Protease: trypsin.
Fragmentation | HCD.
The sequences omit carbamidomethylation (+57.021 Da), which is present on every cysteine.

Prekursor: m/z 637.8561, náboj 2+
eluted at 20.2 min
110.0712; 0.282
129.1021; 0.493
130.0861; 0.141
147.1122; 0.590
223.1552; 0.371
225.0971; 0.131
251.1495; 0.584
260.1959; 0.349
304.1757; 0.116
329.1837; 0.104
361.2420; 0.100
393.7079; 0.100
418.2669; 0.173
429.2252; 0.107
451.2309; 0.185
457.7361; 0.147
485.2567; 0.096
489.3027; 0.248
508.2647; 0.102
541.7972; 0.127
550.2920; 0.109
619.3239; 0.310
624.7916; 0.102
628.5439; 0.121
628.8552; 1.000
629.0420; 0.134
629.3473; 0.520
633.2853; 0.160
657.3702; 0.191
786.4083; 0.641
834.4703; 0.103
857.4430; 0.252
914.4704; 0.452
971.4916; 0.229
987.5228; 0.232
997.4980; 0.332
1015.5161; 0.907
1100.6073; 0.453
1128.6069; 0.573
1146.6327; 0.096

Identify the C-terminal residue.
Lysine, written K.

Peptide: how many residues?
It contains 12 residues.

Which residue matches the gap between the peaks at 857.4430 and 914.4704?
The gap equals 57.0274 and corresponds to glycine (G), which has a residue mass of 57.0215.

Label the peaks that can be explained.
147.1122: y1 +K
260.1959: y2 +L
361.2420: y3 +T
418.2669: y4 +G
489.3027: y5 +A
657.3702: b6
329.1837: b6++
786.4083: b7 +E
393.7079: b7++
857.4430: b8 +A
429.2252: b8++
914.4704: b9 +G
457.7361: b9++
1015.5161: b10 +T
508.2647: b10++
1128.6069: b11 +L
129.1021: y1-H2O
130.0861: y1-NH3
1100.6073: y11-H2O
997.4980: b10-H2O
987.5228: a10
628.8552: precursor-H2O++
629.3473: precursor-NH3++

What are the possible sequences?
* RSQSVVEAGTLK (confidence 0.99)